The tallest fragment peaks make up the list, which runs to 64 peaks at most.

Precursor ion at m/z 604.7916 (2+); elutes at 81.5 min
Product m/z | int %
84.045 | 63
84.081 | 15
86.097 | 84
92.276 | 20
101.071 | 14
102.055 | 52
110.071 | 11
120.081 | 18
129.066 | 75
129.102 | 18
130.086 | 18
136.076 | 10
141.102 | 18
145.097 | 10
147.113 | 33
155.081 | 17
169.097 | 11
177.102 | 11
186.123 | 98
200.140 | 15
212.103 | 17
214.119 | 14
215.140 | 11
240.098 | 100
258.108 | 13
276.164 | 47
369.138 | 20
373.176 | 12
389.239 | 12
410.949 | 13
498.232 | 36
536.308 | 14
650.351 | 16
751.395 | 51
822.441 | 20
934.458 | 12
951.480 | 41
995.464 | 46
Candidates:
1) EQEATNFLEK 99%
Mods: none
Elemental formula: C52H81N13O20
Monoisotopic mass: 1207.5721 Da
Precursor error: -2.8 ppm
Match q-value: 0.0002
Protein match: 26S proteasome subunit (PSA6, B8LCY9)
Residues: 171-180
Neutral mass: 1207.569 Da
Stretches of unproven order: E1-Q2, L8-E9
Peak identities: 147.113 -> y1 | 389.239 -> y3 | 536.308 -> y4 | 650.351 -> y5 | 751.395 -> y6 | 822.441 -> y7 | 951.480 -> y8 | 258.108 -> b2 | 129.102 -> y1-H2O | 130.086 -> y1-NH3 | 934.458 -> y8-NH3 | 240.098 -> b2-H2O | 369.138 -> b3-H2O | 102.055 -> a1 | 84.045 -> Imm-E-H2O | 84.081 -> Imm-K-NH3 | 86.097 -> Imm-L/I | 101.071 -> Imm-Q | 120.081 -> Imm-F

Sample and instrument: Sample conditions: organism: Thalassiosira pseudonana; strain: CCMP1335; material: whole cells; treatment: zinc added (no cobalt); time: log phase; medium: EDTA-buffered trace metal seawater medium. Proteins were cut into peptides with trypsin. MS used: Q Exactive.